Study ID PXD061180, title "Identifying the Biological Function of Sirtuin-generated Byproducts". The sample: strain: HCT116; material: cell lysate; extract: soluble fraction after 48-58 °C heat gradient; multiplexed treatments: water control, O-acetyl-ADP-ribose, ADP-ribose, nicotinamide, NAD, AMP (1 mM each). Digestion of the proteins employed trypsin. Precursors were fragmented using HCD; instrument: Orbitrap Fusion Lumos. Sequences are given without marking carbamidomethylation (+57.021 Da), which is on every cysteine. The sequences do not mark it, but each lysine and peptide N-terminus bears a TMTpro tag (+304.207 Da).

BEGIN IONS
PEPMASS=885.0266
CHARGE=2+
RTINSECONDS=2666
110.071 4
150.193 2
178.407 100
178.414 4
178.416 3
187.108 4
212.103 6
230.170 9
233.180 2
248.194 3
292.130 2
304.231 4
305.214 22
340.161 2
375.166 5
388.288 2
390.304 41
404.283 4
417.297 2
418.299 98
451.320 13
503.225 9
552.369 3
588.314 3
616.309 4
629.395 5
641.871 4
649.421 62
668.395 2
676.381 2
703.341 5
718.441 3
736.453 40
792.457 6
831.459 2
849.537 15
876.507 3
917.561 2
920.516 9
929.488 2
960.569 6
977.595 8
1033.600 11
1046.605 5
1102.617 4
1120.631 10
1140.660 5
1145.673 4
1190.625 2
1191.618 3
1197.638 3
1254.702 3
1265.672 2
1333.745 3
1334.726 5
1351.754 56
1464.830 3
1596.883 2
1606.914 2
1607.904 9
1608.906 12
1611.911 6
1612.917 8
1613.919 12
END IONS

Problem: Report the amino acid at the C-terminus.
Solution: Lysine, K.

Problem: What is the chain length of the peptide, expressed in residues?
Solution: Length: 10 residues.

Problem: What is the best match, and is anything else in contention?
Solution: IPNYQLSPTK
Confidence: 99%

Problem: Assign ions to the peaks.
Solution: 212.103: internal-PN | 292.130: internal-YQ | 305.214: whole tag | 375.166: internal-PNY | 390.304: a1 | 418.299: b1 | 451.320: y1 | 503.225: internal-PNYQ | 552.369: y2 | 616.309: internal-PNYQL | 629.395: b3 | 649.421: y3 | 676.381: y9++ | 703.341: internal-PNYQLS | 718.441: y4-H2O | 736.453: y4 | 792.457: b4 | 849.537: y5 | 876.507: p-NH3++ | 920.516: b5 | 960.569: y6-NH3 | 977.595: y6 | 1033.600: b6 | 1102.617: b7-H2O | 1120.631: b7 | 1140.660: y7 | 1254.702: y8 | 1333.745: y9-H2O | 1334.726: y9-NH3 | 1351.754: y9